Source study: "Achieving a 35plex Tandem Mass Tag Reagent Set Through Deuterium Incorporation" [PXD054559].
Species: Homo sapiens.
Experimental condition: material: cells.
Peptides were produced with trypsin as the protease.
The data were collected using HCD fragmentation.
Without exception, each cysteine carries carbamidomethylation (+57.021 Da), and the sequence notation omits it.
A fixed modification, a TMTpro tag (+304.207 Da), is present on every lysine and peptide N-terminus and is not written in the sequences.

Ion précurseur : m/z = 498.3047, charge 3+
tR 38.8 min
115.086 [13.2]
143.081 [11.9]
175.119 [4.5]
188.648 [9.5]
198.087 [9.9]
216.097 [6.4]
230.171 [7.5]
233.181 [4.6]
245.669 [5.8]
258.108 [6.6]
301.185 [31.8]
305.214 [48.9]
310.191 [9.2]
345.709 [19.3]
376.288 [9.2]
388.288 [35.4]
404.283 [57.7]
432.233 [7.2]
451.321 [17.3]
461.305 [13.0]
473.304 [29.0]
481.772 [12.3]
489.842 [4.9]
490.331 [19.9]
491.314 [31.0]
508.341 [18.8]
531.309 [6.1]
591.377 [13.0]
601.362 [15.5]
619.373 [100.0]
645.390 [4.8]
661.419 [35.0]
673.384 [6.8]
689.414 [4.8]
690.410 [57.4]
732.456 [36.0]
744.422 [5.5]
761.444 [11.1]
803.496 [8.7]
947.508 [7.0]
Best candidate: VSQAAAD[Dehydrated]LK (confidence 75%)
Interpreted peaks: internal-AA-CO (115.086), internal-AA (143.081), internal-SQ-H2O (198.087), internal-SQ (216.097), intact tag (305.214), a1 (376.288), b1 (404.283), y1 (451.321), b2-H2O (473.304), b2 (491.314), a3 (591.377), b3-H2O (601.362), b3 (619.373), y3 (661.419), b4-NH3 (673.384), b4 (690.410), y4 (732.456), b5-NH3 (744.422), b5 (761.444), y5 (803.496)